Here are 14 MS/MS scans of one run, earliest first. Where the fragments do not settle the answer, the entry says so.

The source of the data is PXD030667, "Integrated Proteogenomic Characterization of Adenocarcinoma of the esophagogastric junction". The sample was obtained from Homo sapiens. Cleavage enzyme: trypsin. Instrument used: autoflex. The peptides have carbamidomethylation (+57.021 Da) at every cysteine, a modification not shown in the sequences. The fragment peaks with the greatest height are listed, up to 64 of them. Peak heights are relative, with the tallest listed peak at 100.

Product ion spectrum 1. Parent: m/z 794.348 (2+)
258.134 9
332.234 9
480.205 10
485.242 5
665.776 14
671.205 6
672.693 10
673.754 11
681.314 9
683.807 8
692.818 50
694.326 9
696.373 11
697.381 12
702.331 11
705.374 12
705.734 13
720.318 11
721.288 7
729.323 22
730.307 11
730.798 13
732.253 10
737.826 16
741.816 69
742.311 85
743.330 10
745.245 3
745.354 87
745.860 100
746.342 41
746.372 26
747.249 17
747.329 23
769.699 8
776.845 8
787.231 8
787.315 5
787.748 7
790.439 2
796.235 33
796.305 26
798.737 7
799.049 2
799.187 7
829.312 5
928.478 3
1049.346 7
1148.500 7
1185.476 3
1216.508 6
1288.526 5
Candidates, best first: no peptide assigned

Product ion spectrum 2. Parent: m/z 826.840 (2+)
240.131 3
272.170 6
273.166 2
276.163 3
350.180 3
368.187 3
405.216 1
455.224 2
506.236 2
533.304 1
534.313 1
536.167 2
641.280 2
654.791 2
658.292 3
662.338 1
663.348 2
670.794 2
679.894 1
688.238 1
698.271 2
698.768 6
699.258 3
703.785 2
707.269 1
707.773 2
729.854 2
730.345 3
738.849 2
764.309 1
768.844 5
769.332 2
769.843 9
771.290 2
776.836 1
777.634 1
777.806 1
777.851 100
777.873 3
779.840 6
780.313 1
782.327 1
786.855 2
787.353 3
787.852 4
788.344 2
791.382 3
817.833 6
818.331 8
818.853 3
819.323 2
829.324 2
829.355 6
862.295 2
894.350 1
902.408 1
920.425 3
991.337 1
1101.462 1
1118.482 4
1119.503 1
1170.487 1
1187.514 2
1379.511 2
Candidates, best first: none found

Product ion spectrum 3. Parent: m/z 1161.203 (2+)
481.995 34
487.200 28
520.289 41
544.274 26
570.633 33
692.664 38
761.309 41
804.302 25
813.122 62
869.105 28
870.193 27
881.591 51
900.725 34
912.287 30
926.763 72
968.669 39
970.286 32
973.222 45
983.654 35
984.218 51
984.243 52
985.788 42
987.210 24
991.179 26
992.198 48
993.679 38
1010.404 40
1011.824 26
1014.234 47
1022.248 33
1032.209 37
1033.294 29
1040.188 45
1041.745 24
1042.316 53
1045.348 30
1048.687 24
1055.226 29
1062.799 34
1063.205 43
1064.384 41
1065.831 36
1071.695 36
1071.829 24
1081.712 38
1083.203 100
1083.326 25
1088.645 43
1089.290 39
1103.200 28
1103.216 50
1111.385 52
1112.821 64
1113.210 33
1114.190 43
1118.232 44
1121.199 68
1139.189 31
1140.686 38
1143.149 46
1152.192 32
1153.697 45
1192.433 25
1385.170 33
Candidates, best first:
1) LKPPVWYLRSLVQNLLLIR (toss-up, 60%)
Peak labels: 1153.697 [b9], 1081.712 [y9], 1152.192 [p-H2O^2+]

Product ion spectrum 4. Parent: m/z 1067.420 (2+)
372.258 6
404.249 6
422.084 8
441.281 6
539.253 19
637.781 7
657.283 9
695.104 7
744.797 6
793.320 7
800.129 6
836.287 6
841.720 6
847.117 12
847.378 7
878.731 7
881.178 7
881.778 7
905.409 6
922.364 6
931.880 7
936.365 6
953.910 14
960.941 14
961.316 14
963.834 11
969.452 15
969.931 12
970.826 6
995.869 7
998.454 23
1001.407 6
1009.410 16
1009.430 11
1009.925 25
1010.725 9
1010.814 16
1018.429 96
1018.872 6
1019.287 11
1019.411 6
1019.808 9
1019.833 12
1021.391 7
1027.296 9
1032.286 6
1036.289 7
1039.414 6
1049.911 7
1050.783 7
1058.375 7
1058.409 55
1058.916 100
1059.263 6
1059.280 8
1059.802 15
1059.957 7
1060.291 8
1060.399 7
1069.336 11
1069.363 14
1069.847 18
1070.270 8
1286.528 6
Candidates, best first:
1) ESEEGNPVRGS[+79.9663]EEDS[+79.9663]PKK (likely, 80%)
Peak labels: 1058.916 [p-NH3^2+], 1018.429 [p-H3PO4^2+], 1058.409 [p-H2O^2+], 998.454 [b9], 539.253 [y4], 953.910 [y17-H3PO4^2+], 793.320 [y13-NH3^2+], 441.281 [y4-H3PO4], 744.797 [y12^2+], 372.258 [y3]

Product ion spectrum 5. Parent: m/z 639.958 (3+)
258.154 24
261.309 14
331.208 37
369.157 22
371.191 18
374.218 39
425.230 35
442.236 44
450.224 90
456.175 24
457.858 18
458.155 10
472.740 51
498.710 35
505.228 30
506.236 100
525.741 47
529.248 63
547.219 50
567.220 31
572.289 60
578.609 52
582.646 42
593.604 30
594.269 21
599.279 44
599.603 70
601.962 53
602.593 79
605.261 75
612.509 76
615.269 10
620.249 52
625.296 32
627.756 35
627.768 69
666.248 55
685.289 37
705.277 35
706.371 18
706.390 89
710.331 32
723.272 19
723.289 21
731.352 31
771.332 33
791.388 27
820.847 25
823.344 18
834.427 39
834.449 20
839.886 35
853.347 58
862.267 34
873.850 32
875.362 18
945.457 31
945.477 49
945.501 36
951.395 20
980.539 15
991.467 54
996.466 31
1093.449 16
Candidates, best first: unassigned

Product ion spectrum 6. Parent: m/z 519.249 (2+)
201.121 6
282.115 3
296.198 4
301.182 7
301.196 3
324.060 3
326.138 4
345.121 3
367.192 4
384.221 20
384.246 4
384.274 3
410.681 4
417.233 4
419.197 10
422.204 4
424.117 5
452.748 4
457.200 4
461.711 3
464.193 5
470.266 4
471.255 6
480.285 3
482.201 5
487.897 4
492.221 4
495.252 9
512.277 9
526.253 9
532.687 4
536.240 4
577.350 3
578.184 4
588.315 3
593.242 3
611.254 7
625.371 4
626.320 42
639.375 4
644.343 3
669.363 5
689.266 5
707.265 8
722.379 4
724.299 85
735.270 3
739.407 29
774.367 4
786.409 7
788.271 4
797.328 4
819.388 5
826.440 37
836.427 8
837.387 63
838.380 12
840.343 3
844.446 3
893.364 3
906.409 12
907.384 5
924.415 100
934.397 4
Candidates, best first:
1) ISINQT[+79.9663]PGK (very likely, 95%)
Peak labels: 924.415 [y8], 724.299 [y6], 837.387 [y7], 626.320 [y6-H3PO4], 826.440 [y8-H3PO4], 739.407 [y7-H3PO4], 384.221 [y4-H3PO4], 906.409 [y8-H2O], 419.197 [y7^2+], 512.277 [y5-H3PO4], 707.265 [y6-NH3], 301.182 [y3], 201.121 [b2], 819.388 [y7-H2O], 464.193 [y4-H2O], 907.384 [y8-NH3], 482.201 [y4], 296.198 [b3-H2O], 470.266 [p-H3PO4^2+], 410.681 [y7-NH3^2+], 593.242 [y5-NH3]

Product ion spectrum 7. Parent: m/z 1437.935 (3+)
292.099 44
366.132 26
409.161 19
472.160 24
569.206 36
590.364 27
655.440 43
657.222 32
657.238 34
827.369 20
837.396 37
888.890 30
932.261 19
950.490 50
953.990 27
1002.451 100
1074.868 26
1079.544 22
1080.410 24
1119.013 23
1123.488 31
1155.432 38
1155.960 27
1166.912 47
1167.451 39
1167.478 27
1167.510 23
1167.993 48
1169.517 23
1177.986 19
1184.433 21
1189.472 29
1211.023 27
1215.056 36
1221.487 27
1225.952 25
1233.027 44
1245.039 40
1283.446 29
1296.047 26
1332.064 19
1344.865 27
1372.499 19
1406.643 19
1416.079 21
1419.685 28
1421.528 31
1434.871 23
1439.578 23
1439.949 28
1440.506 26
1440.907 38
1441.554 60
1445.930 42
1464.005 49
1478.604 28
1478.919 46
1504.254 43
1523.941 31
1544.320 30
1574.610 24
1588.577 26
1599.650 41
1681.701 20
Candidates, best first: no confident match

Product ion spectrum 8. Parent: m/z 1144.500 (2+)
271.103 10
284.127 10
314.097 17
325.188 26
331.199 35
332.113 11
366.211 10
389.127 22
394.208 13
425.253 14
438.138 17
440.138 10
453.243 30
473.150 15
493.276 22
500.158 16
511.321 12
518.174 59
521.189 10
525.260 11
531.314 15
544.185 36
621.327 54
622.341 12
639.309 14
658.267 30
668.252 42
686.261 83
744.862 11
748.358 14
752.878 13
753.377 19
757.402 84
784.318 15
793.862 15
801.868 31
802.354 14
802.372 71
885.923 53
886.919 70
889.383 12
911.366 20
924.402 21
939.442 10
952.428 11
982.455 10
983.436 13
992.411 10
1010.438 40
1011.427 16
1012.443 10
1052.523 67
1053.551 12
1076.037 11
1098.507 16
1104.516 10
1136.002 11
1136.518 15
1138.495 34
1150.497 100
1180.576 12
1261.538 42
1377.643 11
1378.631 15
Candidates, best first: no peptide assigned

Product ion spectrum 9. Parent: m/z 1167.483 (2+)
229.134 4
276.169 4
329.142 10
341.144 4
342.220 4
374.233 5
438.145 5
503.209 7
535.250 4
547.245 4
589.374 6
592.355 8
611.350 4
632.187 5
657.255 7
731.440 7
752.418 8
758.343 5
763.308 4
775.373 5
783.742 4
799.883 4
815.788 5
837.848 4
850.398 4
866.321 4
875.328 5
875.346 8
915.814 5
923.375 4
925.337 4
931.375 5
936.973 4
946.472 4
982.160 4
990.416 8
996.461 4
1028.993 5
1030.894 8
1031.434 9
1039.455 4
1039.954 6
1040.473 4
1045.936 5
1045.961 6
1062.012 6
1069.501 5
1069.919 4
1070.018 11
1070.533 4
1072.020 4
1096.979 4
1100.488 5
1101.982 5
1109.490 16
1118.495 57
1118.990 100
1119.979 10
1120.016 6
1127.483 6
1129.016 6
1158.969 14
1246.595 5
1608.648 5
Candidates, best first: unknown

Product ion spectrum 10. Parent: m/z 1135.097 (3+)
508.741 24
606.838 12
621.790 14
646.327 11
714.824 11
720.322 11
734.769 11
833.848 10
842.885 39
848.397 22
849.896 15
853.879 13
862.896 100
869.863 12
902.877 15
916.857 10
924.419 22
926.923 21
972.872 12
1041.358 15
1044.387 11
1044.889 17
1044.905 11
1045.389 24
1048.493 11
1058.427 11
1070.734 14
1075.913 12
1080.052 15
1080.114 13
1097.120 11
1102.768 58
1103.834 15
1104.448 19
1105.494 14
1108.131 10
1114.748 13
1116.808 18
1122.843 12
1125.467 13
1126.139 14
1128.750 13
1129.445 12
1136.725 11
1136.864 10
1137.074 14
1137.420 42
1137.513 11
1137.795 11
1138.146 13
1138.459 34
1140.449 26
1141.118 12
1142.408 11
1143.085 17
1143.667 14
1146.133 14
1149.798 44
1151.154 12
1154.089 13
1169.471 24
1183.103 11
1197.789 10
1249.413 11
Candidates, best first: none found

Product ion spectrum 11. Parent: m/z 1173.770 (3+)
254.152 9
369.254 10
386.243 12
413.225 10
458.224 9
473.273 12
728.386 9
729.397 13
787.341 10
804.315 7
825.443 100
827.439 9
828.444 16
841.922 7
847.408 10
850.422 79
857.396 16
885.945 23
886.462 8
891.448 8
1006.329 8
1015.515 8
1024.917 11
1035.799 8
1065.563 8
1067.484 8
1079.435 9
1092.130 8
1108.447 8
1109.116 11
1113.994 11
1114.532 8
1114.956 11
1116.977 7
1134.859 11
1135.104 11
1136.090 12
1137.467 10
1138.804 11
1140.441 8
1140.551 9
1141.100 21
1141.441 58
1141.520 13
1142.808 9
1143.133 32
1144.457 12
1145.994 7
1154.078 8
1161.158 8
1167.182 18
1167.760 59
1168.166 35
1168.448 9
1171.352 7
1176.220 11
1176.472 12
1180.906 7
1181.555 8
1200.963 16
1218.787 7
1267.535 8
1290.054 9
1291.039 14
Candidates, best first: no peptide assigned

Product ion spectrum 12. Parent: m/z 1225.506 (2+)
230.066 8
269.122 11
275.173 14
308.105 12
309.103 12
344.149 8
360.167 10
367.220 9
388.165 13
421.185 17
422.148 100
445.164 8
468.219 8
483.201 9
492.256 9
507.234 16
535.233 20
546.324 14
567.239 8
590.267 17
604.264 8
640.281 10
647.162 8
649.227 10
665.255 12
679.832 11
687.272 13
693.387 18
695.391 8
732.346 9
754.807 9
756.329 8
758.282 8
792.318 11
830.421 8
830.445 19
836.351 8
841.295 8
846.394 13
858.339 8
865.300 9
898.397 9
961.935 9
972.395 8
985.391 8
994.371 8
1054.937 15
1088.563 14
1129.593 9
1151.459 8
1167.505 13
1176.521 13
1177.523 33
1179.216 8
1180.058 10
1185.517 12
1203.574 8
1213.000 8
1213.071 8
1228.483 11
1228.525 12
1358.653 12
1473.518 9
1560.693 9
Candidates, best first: no confident match

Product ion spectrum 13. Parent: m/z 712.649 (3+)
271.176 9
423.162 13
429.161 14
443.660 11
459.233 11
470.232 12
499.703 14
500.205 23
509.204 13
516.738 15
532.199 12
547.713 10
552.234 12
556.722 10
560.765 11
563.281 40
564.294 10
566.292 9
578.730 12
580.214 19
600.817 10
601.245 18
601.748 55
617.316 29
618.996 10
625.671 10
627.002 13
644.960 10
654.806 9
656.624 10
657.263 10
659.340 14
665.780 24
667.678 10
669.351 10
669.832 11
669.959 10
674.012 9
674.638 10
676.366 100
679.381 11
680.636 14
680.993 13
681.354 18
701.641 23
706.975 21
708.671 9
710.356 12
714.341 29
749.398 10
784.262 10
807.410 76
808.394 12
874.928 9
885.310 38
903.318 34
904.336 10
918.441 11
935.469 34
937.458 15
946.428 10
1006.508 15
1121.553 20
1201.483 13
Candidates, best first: unidentified

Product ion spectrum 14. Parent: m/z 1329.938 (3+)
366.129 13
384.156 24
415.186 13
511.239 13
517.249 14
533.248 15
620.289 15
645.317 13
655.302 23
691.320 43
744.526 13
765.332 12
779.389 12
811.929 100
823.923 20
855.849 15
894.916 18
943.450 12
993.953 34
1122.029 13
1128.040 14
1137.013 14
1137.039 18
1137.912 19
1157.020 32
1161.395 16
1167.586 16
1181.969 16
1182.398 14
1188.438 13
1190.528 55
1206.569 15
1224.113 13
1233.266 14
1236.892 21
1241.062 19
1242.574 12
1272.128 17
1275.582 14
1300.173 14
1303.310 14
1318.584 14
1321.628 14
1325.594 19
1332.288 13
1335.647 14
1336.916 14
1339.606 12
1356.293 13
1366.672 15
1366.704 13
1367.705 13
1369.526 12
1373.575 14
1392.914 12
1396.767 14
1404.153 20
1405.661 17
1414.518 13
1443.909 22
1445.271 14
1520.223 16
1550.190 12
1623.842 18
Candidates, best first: not identified